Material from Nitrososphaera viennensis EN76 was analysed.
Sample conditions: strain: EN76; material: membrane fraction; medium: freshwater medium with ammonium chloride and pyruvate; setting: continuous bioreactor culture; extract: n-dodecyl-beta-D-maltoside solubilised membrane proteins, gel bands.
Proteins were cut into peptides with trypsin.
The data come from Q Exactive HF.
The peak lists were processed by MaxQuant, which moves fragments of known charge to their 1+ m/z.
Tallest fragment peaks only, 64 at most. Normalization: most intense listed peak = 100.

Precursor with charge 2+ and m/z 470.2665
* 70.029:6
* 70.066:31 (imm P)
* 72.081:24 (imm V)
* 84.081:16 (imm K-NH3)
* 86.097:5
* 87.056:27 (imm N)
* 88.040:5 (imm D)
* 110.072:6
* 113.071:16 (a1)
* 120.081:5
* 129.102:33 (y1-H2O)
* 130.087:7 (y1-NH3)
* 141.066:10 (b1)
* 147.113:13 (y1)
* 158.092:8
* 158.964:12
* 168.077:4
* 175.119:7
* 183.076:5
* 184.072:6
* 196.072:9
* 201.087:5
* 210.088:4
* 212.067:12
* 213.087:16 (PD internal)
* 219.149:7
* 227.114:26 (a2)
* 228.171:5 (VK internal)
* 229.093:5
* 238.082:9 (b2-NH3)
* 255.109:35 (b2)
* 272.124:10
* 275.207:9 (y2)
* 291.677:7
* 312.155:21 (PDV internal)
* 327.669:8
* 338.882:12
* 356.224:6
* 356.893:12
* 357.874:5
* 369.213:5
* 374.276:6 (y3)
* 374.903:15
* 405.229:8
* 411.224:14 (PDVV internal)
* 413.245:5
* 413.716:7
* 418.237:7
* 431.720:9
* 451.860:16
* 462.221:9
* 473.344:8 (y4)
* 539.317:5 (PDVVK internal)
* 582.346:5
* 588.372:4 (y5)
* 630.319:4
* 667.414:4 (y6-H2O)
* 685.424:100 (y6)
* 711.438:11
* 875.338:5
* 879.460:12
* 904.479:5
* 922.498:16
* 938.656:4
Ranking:
  (+26)-NNPDVVKK [moderate, 75%]
  something unlisted [very low, 25%]
Neutral mass: 938.518 Da